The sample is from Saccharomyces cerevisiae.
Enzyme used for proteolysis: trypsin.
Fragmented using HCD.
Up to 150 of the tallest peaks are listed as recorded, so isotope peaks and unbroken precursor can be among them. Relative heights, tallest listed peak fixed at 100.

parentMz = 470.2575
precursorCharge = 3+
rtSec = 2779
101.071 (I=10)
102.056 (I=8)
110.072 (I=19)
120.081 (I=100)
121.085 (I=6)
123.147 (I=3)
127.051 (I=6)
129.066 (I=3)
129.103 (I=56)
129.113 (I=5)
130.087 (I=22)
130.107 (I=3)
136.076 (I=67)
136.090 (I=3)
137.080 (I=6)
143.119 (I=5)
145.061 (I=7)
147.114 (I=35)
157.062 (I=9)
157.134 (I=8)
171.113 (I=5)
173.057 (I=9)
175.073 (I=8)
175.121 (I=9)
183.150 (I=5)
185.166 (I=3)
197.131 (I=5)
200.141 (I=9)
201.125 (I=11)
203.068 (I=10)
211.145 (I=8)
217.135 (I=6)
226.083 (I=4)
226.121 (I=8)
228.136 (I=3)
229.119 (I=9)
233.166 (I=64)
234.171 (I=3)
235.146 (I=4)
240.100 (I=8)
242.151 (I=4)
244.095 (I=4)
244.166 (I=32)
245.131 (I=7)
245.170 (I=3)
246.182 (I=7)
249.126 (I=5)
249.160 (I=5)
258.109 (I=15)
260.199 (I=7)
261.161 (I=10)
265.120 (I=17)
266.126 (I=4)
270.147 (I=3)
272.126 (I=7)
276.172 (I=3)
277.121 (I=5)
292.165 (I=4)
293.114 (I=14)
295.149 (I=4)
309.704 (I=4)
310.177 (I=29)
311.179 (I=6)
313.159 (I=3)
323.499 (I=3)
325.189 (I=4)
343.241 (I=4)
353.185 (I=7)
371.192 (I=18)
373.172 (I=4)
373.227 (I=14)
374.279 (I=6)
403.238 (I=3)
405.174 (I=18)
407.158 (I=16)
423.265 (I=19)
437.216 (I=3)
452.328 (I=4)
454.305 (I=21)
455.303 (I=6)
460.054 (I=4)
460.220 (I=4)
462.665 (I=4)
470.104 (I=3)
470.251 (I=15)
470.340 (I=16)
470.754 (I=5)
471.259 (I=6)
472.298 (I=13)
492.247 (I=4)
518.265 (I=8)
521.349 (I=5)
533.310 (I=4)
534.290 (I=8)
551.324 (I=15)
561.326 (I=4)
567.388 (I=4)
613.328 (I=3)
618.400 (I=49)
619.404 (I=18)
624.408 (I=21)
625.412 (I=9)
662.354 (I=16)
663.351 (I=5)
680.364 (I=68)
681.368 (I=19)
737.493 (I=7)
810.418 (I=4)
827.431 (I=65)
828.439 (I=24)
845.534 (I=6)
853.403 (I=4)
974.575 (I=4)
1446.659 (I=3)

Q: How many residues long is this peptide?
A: Number of residues: 12.

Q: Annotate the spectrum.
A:
147.11  y1
246.18  y2
374.28  y3
521.35  y4
618.40  y5
309.70  y5++
845.53  y7
423.27  y7++
974.58  y8
173.06  b2
272.13  b3
129.10  y1-H2O
130.09  y1-NH3
145.06  a2
325.19  internal-NIP
373.23  internal-PFK
407.16  internal-YEN
472.30  internal-PFKV
102.06  imm(E)
120.08  imm(F)
136.08  imm(Y)
121.09  imm(F) iso1
130.11  y1-H2O iso1
137.08  imm(Y) iso1
619.40  y5 iso1

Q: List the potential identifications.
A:
1) DGVYENIPFKVK [99%]
Probable co-eluting peptide: SDIGIPLPK (2+, m/z 470.28): b2 203.07, y2 244.17, b4 373.17, y4 454.31, y5 567.39, y6 624.41, y7 737.49